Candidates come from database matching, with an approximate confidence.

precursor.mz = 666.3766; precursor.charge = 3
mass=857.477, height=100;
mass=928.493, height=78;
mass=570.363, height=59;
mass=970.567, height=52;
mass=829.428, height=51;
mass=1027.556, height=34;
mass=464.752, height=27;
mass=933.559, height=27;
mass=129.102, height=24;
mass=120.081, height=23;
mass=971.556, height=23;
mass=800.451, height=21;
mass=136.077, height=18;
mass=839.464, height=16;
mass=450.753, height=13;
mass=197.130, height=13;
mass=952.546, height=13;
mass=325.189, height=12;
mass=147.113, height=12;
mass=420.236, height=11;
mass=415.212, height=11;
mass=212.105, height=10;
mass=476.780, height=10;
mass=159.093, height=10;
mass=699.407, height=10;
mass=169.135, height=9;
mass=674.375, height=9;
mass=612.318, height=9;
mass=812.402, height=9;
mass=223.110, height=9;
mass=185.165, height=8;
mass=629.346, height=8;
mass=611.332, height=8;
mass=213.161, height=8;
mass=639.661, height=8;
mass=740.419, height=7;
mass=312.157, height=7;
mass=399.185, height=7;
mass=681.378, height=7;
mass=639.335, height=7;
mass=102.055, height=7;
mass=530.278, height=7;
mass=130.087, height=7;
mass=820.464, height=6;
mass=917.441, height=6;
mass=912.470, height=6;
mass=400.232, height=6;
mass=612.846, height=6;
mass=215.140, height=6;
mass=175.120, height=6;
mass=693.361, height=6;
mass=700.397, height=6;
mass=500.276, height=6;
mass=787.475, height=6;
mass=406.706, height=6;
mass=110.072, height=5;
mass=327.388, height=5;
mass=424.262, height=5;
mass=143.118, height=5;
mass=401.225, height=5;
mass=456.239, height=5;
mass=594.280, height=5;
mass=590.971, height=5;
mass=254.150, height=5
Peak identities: 857.477 (y8), 928.493 (b8), 570.363 (y5), 970.567 (y9), 829.428 (b7), 1027.556 (b9), 464.752 (b8^2+), 129.102 (y1-H2O), 800.451 (y7), 839.464 (y8-H2O), 952.546 (y9-H2O), 325.189 (int. PNI), 147.113 (y1), 420.236 (y8-H2O^2+), 415.212 (b7^2+), 212.105 (int. PN), 476.780 (y9-H2O^2+), 159.093 (immonium W), 699.407 (y6), 612.318 (b5-NH3), 812.402 (b7-NH3), 185.165 (int. VL-CO), 629.346 (b5), 611.332 (b5-H2O), 213.161 (int. VL), 102.055 (immonium E), 530.278 (b4), 130.087 (y1-NH3), 406.706 (b7-NH3^2+), 456.239 (b8-NH3^2+)
Plausible peptides:
1) WTNKVAEVVLGTEPNIVK - 0.99
Mods: none
Theoretical neutral mass: 1996.0993 Da
Error: +4.3 ppm
Backbone bonds with an ion: 10 of 17
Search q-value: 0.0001
Source protein: CO-methylating acetyl-CoA synthase corrinoid iron-sulfur protein small subunit /acetyl-CoA decarbonylase/synthase delta subunit (SAMN02745219_00977, A0A1M6DMW6)
Protein positions: 10-27
Neutral mass: 1996.108 Da
Order not fixed by the main ion series: W1-K4, A6-E7, P14-V17

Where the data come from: The biological source of the sample is Desulfofundulus sp. TPOSR. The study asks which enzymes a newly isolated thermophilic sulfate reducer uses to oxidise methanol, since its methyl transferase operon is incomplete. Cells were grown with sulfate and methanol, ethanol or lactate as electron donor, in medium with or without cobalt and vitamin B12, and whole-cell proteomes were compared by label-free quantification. Experimental condition: strain: TPOSR (DSM 110707); genome: GCF_011393055.1; material: cells; treatment: lactate (20 mM) as electron donor; time: mid-exponential phase. Proteins were proteolysed with trypsin. The measurements used Orbitrap Exploris 480 as the mass spectrometer and HCD for fragmentation.